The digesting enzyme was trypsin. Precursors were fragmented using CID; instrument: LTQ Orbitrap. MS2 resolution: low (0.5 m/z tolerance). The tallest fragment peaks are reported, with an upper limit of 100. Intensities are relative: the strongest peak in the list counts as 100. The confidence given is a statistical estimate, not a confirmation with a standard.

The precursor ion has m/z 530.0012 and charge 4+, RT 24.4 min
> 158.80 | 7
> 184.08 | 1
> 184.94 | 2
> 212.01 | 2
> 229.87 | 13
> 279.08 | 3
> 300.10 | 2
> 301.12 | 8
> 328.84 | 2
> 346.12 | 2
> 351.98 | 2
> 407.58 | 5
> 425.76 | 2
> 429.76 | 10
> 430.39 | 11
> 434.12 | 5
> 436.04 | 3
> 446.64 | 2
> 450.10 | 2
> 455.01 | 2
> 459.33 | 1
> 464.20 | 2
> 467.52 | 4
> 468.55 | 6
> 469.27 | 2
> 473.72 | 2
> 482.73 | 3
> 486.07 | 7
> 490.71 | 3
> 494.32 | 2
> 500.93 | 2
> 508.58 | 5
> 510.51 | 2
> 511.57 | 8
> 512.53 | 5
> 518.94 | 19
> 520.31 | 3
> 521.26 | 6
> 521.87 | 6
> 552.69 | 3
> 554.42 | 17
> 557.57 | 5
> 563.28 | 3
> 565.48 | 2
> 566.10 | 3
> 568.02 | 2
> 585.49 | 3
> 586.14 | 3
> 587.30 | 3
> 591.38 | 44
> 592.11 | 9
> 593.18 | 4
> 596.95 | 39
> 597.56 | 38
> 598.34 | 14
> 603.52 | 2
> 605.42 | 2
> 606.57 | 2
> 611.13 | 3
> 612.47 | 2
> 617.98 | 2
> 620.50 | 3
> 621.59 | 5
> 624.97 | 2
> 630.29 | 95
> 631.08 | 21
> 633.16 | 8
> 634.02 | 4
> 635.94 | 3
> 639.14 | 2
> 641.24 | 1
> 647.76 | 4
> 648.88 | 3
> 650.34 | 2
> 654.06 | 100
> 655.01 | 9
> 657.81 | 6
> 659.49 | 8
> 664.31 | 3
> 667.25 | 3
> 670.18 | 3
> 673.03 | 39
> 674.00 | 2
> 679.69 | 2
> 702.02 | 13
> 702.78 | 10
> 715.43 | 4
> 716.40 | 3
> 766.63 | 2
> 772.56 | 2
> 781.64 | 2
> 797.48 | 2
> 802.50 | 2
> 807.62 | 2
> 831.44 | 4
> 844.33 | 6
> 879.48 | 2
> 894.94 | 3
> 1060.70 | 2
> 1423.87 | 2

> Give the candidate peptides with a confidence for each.
TGAVEKEPSC(cam)AEGKNEPEGK (confidence 99%)

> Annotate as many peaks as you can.
mz,ion
673.03,y(6)
702.02,y(13)++
894.94,y(16)++ +EKE
596.95,y(16)+++
654.06,y(18)+++ +AV
158.80,b(2) +TG
229.87,b(3) +A
328.84,b(4) +V
586.14,b(6) +EK
630.29,b(12)++
844.33,b(16)++
568.02,b(6)-H2O
674.00,y(6) iso1

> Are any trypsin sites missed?
The count is 2, after K6 and K14.

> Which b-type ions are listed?
b2, b3, b4, b6, b12 and b16.